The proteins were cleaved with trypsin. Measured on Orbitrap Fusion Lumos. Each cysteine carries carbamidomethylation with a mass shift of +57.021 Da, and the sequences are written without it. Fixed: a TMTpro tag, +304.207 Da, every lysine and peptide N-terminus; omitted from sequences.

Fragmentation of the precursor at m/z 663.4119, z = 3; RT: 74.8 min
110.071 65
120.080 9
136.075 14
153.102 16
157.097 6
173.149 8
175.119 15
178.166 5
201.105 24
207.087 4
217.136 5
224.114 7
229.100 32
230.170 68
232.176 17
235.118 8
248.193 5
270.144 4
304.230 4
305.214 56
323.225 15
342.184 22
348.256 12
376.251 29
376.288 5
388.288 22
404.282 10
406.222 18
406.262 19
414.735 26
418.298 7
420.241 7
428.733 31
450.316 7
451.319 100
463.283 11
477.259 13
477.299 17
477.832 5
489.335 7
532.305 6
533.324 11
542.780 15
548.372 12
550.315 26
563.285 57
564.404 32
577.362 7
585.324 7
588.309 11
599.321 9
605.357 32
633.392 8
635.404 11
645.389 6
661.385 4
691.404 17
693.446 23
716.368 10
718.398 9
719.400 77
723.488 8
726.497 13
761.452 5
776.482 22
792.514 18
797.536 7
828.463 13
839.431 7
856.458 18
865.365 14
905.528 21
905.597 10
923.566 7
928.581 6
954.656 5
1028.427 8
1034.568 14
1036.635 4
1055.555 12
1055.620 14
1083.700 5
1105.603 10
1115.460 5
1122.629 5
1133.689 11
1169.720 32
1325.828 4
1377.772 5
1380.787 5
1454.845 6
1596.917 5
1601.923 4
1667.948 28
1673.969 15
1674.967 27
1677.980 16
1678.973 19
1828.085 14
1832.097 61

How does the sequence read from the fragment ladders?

Since the precursor at m/z 663.4119 has charge 3+, its neutral mass is 1987.214 Da.

y ladder as read from the C-terminus, with water plus a proton (19.018) as the base:
y1 451.319: +432.301 = K(+304.21)
y3 954.656: +503.337 = a gap consistent with A + K(+304.21)
y4 1083.700: +129.044 = E
y6 1325.828: +242.128 = a gap consistent with E + L/I
Step from the final y ion to the whole peptide (MH+): 662.39 = an unresolved gap

In the b series, reading runs from the N-terminus and begins at a proton (1.007):
b1 376.251: +375.244 = A with the terminal +304.21
b2 463.283: +87.032 = S
b3 550.315: +87.032 = S
b5 776.482: +226.167 = maybe L/I + L/I
b6 905.528: +129.046 = E
b7 1034.568: +129.040 = E
b8 1105.603: +71.035 = A
From the last b ion to the whole peptide (MH+, less water): 864.61 = maybe K(+304.21) + K(+304.21)

b 550.315 plus y 1325.828 differs from the neutral mass plus two protons by 113.09 = L/I
b 776.482 plus y 1325.828 differs from the neutral mass plus two protons by 113.08 = L/I
b 1105.603 plus y 451.319 differs from the neutral mass plus two protons by 432.31 = K(+304.21)

The assignment is ASSLIEEAKK, and calculation gives its mass as 1987.214 Da. The ladders do not distinguish L from I.

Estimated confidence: secure
Annotation:
451.319 → y(1) +K
954.656 → y(3) +AK
477.832 → y(3)²⁺
1083.700 → y(4) +E
1325.828 → y(6) +IE
376.251 → b(1) +A
463.283 → b(2) +S
550.315 → b(3) +S
776.482 → b(5) +LI
905.528 → b(6) +E
1034.568 → b(7) +E
1105.603 → b(8) +A
532.305 → b(3)-H2O
645.389 → b(4)-H2O
348.256 → a(1)
305.214 → whole tag
Apparently also in the isolation window: TAQNHPMLVELK, charge 3, m/z 663.72; its peaks: b(2) 477.299, y(2) 564.404, b(3) 605.357, y(3) 693.446, b(4) 719.400, y(4) 792.514, b(5) 856.458, y(5) 905.597, y(6) 1036.635, y(7) 1133.689